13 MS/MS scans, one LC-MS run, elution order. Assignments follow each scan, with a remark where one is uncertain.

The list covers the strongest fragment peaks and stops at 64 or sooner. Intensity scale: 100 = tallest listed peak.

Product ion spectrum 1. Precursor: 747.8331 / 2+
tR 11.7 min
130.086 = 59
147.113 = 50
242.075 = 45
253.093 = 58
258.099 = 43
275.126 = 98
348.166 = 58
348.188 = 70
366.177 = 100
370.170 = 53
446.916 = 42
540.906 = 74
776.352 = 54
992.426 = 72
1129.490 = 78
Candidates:
- LDHHTDKYDSNK and a sodium ion in place of a proton (+21.982 Da), position not fixed by the fragments [40%]
Peak annotations:
130.086,y1-NH3+
147.113,y1+
253.093,int(DH)
275.126,int(HH)
348.166,b3-H2O+
348.188,y3+
366.177,b3+
776.352,y6+
992.426,y8+
1129.490,y9+

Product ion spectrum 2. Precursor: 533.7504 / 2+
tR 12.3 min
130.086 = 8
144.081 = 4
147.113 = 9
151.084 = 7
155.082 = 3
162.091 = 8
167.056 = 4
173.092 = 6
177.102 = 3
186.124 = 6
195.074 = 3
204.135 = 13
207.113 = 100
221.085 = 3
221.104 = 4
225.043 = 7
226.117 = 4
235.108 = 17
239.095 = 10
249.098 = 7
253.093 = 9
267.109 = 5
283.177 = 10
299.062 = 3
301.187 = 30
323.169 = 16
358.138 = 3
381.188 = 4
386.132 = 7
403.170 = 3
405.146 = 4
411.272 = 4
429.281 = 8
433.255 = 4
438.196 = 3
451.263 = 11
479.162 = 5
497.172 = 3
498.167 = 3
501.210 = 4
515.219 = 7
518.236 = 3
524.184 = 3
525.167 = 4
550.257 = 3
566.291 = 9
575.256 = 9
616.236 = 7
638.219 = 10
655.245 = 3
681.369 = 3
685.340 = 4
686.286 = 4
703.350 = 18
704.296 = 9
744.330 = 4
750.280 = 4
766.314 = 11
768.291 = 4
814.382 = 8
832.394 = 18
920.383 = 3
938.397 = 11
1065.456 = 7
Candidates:
- SFEHDKPGK + a sodium ion in place of a proton (+21.982 Da) (site open) [90%]
Taxon: Equus caballus
Peak annotations:
130.086,y1-NH3+
147.113,y1+
155.082,int(PG)
186.124,y2-H2O+
204.135,y2+
207.113,a2+
235.108,b2+
249.098,int(EH-H2O)
267.109,int(EH)
283.177,y3-H2O+
301.187,y3+
403.170,int(HD[+21.9819]K)
411.272,y4-H2O+
429.281,y4+
501.210,b4+
566.291,y5+
638.219,b5+
685.340,y6-H2O+
703.350,y6+
766.314,b6+
814.382,y7-H2O+
832.394,y7+
920.383,b8+

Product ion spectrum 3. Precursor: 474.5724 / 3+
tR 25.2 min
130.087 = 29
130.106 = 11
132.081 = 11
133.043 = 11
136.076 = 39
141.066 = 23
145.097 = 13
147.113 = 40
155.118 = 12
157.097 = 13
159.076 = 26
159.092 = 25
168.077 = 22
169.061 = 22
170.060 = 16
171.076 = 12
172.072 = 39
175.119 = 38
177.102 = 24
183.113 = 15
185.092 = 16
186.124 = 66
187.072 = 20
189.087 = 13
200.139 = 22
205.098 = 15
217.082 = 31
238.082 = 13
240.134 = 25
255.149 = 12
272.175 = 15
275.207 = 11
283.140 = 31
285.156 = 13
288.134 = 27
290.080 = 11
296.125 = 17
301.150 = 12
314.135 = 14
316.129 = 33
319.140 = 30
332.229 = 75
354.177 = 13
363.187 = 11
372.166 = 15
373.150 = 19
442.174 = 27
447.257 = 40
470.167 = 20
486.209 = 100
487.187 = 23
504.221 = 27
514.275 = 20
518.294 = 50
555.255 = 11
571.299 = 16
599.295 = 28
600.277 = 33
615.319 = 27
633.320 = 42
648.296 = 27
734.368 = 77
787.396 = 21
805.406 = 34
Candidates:
- QGFGNIATN[+0.9840]ADGKK [99%]
Elemental formula: C60H96N18O22 | Taxon: Equus caballus
Peak annotations:
130.087,y1-NH3+
147.113,y1+
159.076,int(N[+0.9840]A-CO)
168.077,b2-H2O+
169.061,b2-NH3+
172.072,int(GN)
177.102,int(GF-CO)
186.124,int(GK)
187.072,int(N[+0.9840]A)
189.087,int(TN[+0.9840]-CO)
205.098,int(GF)
217.082,int(TN[+0.9840])
275.207,y2+
285.156,int(GNI)
301.150,int(DGK)
316.129,b3-NH3+
319.140,int(FGN)
332.229,y3+
372.166,b4-H2O+
373.150,b4-NH3+
447.257,y4+
486.209,b5-H2O+
504.221,b5+
518.294,y5+
599.295,b6-H2O+
600.277,b6-NH3+
633.320,y6+
734.368,y7+
787.396,y8-H2O+
805.406,y8+

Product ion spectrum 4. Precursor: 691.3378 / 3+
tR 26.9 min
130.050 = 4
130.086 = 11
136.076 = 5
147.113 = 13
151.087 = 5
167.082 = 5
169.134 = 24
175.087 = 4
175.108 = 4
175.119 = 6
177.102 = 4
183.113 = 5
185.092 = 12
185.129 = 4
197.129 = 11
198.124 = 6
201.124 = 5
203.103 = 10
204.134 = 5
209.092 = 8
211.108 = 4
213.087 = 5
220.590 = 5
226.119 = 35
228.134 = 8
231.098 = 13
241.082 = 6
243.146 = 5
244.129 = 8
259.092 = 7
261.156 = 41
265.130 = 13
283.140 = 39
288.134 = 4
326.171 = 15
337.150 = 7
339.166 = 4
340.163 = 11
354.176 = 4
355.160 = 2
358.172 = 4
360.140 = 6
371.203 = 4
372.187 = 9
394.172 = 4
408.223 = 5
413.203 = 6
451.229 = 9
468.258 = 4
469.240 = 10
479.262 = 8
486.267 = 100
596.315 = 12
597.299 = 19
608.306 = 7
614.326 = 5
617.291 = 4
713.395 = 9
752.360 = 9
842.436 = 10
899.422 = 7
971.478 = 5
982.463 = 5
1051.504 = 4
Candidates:
- D[-18.0106]GKPVESGFTTEEVQPQNK [85%]
Elemental formula: C89H138N24O33 | Taxon: Equus caballus
Peak annotations:
130.086,y1-NH3+
147.113,y1+
169.134,int(PV-CO)
175.108,int(TT-CO)
185.092,int(TT-H2O)
197.129,int(PV)
198.124,int(QP-CO)
203.103,int(TT)
213.087,int(TE-H2O)
226.119,int(QP)
228.134,int(VQ)
231.098,int(TE)
241.082,int(EE-H2O)
243.146,y2-H2O+
244.129,y2-NH3+
259.092,int(EE)
261.156,y2+
265.130,b3-H2O+
283.140,b3+
326.171,int(PVE)
339.166,b7-H2O++
340.163,int(PQN)
354.176,int(QPQ)
360.140,int(TEE)
371.203,y3-H2O+
372.187,y3-NH3+
413.203,int(PVES)
468.258,y4-H2O+
469.240,y4-NH3+
479.262,b5+
486.267,y4+
597.299,y5-NH3+
608.306,b6+
614.326,y5+
617.291,int(PVESGF)
713.395,y6+
752.360,b8+
842.436,y7+
899.422,b9+
971.478,y8+
982.463,b10-H2O+

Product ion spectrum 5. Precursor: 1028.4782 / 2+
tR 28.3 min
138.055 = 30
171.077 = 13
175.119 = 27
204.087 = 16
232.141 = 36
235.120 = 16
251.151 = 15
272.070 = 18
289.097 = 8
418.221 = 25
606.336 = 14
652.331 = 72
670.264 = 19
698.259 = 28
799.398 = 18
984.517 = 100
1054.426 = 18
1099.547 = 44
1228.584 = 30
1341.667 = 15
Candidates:
- QC[+57.0215]TSTHLEDGKFPHWGR [75%]
Peak annotations:
175.119,y1+
232.141,y2+
235.120,int(PH)
251.151,int(HL)
272.070,b2-NH3+
289.097,b2+
418.221,y3+
652.331,y5+
698.259,b6-NH3+
799.398,y6+
984.517,y8+
1054.426,b9-H2O+
1099.547,y9+
1228.584,y10+
1341.667,y11+

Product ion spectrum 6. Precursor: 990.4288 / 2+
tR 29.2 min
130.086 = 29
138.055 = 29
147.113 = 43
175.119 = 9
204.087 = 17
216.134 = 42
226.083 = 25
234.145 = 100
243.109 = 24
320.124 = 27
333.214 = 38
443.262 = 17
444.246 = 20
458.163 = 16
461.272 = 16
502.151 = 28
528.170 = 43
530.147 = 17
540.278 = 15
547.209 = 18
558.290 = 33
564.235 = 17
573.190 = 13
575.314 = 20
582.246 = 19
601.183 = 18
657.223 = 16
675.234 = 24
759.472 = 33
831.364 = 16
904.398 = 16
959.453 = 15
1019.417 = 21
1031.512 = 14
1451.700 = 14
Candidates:
- GDFADAGNRDNTFNQVSK with an aluminium ion in place of three protons (+23.958 Da); the site is not settled [90%]
Taxon: Equus caballus
Peak annotations:
130.086,y1-NH3+
147.113,y1+
216.134,y2-H2O+
234.145,y2+
243.109,int(NQ)
320.124,b3+
333.214,y3+
443.262,y4-H2O+
444.246,y4-NH3+
461.272,y4+
502.151,a5+
530.147,b5+
558.290,y5-NH3+
573.190,a6+
575.314,y5+
601.183,b6+
904.398,y16++

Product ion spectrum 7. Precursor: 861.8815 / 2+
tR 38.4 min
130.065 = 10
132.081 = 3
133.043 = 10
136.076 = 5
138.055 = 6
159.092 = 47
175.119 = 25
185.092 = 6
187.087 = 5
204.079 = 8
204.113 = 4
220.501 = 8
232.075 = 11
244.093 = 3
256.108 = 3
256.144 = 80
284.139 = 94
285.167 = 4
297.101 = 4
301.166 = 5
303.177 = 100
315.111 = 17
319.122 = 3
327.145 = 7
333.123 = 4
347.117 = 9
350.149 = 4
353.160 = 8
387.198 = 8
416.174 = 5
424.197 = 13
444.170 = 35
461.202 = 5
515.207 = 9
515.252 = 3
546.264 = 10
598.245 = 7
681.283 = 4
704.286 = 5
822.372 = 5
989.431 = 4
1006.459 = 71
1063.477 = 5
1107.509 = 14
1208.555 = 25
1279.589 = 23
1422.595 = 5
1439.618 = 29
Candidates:
- PWC[+57.0215]ATTPSFEQDQR [99%]
Elemental formula: C74H107N21O25S | Taxon: Equus caballus
Peak annotations:
133.043,C(cam) immonium
159.092,W immonium
175.119,y1+
185.092,int(PS)
204.079,int(C[+57.0215]A-CO)
232.075,int(C[+57.0215]A)
244.093,int(QD)
256.144,a2+
284.139,b2+
285.167,y2-H2O+
303.177,y2+
315.111,int(C[+57.0215]AT-H2O)
319.122,int(WC[+57.0215]-CO)
333.123,int(C[+57.0215]AT)
347.117,int(WC[+57.0215])
416.174,a3+
444.170,b3+
461.202,int(PSFE)
515.207,b4+
546.264,y4+
598.245,b5-H2O+
704.286,int(PSFEQD)
822.372,y6+
989.431,y8-NH3+
1006.459,y8+
1107.509,y9+
1208.555,y10+
1279.589,y11+
1422.595,y12-NH3+
1439.618,y12+

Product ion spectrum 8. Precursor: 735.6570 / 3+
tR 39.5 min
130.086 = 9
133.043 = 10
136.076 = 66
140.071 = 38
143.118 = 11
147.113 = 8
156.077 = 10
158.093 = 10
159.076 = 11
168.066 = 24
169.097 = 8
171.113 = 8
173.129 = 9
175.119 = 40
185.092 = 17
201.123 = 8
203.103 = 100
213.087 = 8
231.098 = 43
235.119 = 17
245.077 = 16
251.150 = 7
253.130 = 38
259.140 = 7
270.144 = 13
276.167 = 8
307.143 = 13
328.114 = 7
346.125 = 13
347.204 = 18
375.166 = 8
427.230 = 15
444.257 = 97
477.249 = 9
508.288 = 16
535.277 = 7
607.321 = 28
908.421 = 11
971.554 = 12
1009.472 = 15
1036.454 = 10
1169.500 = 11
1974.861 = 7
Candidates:
- TEDEIRYEC[+57.0215]TN[-17.0265]GFYPATR [70%]
Peak annotations:
133.043,C(cam) immonium
136.076,Y immonium
158.093,y1-NH3+
169.097,int(PA)
175.119,y1+
203.103,a2+
213.087,b2-H2O+
231.098,b2+
245.077,int(ED)
259.140,y2-NH3+
270.144,int(PAT)
276.167,y2+
328.114,b3-H2O+
346.125,b3+
347.204,y3+
427.230,y4-NH3+
444.257,y4+
607.321,y5+
908.421,y8+
1009.472,y9+
1036.454,b8+
1169.500,y10+
1974.861,y16+

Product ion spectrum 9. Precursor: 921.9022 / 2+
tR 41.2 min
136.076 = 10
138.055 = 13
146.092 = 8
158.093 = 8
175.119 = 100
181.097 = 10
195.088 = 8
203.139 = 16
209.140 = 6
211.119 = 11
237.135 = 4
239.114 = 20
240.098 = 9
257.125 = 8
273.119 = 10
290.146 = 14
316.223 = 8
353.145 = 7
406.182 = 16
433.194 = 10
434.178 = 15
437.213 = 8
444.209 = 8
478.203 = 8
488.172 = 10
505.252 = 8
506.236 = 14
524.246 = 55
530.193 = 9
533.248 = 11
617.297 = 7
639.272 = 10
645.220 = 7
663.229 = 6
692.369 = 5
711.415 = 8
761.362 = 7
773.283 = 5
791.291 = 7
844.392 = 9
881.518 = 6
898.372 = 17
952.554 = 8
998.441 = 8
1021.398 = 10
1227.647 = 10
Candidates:
- QQTHVLDVMQDSFDR with an aluminium ion in place of three protons (+23.958 Da) (unlocalised) [90%]
Taxon: Equus caballus
Peak annotations:
158.093,y1-NH3+
175.119,y1+
209.140,int(HV-CO)
237.135,int(HV)
239.114,b2-H2O+
240.098,b2-NH3+
257.125,b2+
273.119,y2-NH3+
290.146,y2+
437.213,y3+
478.203,b4-NH3+
506.236,y4-H2O+
524.246,y4+
645.220,y5-H2O+
663.229,y5+
773.283,y6-H2O+
791.291,y6+
1021.398,y8+

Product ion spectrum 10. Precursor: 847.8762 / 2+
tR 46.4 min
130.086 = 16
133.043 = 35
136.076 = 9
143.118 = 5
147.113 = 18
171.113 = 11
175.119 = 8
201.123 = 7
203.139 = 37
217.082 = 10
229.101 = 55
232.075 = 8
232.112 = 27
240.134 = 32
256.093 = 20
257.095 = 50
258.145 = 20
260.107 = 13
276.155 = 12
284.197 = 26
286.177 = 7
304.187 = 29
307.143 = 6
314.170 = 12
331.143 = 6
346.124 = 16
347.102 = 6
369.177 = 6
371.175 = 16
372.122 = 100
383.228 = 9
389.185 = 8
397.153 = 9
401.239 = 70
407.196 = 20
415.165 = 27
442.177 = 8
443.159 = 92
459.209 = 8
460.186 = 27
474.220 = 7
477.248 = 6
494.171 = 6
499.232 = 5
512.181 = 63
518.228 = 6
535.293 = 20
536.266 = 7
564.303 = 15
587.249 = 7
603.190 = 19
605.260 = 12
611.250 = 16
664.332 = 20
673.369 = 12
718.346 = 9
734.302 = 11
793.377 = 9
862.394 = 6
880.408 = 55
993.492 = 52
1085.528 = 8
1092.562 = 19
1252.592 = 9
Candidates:
- C[+39.9949]LDAC[+57.0215]VISEEKMEK [75%]
Peak annotations:
130.086,y1-NH3+
133.043,C(cam) immonium
147.113,y1+
201.123,int(IS)
217.082,int(SE)
229.101,a2+
232.075,int(AC[+57.0215])
232.112,int(C[+57.0215]V-CO)
257.095,b2+
258.145,y2-H2O+
260.107,int(C[+57.0215]V)
276.155,y2+
331.143,int(AC[+57.0215]V)
346.124,int(SEE)
347.102,int(DAC[+57.0215])
372.122,b3+
389.185,y3-H2O+
407.196,y3+
415.165,a4+
443.159,b4+
459.209,int(ISEE)
460.186,int(LDAC[+57.0215])
474.220,int(SEEK)
518.228,int(EEKM)
535.293,y4+
603.190,b5+
664.332,y5+
793.377,y6+
862.394,y7-H2O+
880.408,y7+
993.492,y8+
1092.562,y9+
1252.592,y10+

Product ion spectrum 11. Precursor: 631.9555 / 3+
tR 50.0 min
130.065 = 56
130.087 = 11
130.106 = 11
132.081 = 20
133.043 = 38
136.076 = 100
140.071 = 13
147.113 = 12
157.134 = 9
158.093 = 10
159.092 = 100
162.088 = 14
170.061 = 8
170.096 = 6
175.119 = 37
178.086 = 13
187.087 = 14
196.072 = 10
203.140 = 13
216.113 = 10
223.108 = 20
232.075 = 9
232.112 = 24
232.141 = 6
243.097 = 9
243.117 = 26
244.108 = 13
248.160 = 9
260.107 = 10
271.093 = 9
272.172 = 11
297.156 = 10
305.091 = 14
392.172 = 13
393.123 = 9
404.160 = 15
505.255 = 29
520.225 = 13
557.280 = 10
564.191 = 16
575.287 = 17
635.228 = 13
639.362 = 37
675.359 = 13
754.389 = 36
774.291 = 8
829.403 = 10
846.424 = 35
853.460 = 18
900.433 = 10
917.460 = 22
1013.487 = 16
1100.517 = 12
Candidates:
- [+57.0215]-SC[+57.0215]VC[+57.0215]AVGWAGNGLLC[+57.0215]GR [90%]
Elemental formula: C77H124N26O24S3 | Taxon: Equus caballus
Peak annotations:
133.043,C(cam) immonium
158.093,y1-NH3+
159.092,W immonium
175.119,y1+
232.141,y2+
305.091,b2+
392.172,y3+
404.160,b3+
505.255,y4+
564.191,b4+
635.228,b5+
675.359,y6+
829.403,y8-NH3+
846.424,y8+
900.433,y9-NH3+
917.460,y9+

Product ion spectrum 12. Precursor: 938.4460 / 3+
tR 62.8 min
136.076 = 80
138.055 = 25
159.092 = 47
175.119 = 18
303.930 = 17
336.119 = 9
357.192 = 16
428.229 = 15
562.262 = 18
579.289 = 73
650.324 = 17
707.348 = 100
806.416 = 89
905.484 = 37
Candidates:
- LGWAMTSADLNQDGYGDLVVGAPGYSR [90%]
Elemental formula: C123H185N33O41S | Taxon: Equus caballus
Peak annotations:
136.076,Y immonium
159.092,W immonium
175.119,y1+
336.119,int(DGY)
357.192,b3+
428.229,b4+
562.262,y5-NH3+
579.289,y5+
650.324,y6+
707.348,y7+
806.416,y8+
905.484,y9+

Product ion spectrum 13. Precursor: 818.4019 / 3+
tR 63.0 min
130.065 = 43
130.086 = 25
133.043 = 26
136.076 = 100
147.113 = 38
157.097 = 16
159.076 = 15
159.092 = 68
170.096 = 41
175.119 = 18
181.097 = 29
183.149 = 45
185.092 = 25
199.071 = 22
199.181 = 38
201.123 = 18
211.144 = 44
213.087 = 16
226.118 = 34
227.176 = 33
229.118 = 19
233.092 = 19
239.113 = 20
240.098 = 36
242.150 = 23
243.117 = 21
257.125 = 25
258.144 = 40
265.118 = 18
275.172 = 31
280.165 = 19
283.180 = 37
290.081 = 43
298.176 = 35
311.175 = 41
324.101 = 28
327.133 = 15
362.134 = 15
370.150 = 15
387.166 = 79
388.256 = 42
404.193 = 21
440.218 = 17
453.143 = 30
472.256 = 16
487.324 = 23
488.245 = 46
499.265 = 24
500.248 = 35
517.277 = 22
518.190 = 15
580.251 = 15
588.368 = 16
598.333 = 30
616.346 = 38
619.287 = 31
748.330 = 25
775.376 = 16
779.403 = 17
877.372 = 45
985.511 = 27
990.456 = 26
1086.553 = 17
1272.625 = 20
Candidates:
- QQFLVYC[+57.0215]EIDATGN[-17.0265]GWTVLQK [70%]
Peak annotations:
130.086,y1-NH3+
133.043,C(cam) immonium
136.076,Y immonium
147.113,y1+
159.076,int(TG)
159.092,W immonium
201.123,int(TV)
229.118,int(ID)
239.113,b2-H2O+
240.098,b2-NH3+
242.150,int(LQ)
257.125,b2+
258.144,y2-NH3+
275.172,y2+
290.081,int(C[+57.0215]E)
324.101,int(YC[+57.0215])
327.133,int(ATGN[-17.0265])
387.166,b3-NH3+
388.256,y3+
404.193,b3+
453.143,int(YC[+57.0215]E)
487.324,y4+
499.265,b4-H2O+
500.248,b4-NH3+
517.277,b4+
518.190,int(C[+57.0215]EID)
588.368,y5+
598.333,b5-H2O+
616.346,b5+
779.403,b6+
985.511,y9+
1086.553,y10+
1272.625,y12+

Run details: The specimen is from Equus caballus. Conditions of this sample: material: synovial fluid; health: osteoarthritis; extract: ProteoMiner low-abundance protein enrichment, on-bead tryptic digest. Proteins were digested with trypsin. Mass spectrometer used: Q Exactive.